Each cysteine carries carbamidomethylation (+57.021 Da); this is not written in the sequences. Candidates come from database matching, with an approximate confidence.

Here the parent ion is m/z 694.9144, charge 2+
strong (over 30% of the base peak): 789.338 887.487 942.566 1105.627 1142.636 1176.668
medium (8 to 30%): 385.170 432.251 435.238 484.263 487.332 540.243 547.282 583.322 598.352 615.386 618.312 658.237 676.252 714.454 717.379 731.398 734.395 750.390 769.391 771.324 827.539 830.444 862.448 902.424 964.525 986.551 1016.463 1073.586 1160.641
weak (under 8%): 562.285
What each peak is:
y6+	615.386
y7+	714.454
y8+	827.539
y9+	942.566
y10+	1105.627
y11+	1176.668
b5+	562.285
y6-NH3+	598.352
Potential peptides:
- VLAYDLVQGALVK | near certain, 99%
Modifications: none | Chemical formula: C65H109N15O18 | Monoisotopic mass: 1387.8075 Da | Mass error: +4.9 ppm | Bond coverage: 6 of 12 | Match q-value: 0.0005 | Precursor neutral mass: 1387.814 Da | Order not fixed by the main ion series: V1-L2, Q8-K13

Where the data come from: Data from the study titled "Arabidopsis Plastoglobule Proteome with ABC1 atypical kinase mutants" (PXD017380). This one is from Arabidopsis thaliana. Recorded for this sample: strain: Col-0; time: 2.5 weeks growth; medium: soil, 16 hour photoperiod. The peptides come from proteins digested with trypsin. The instrument was Q Exactive.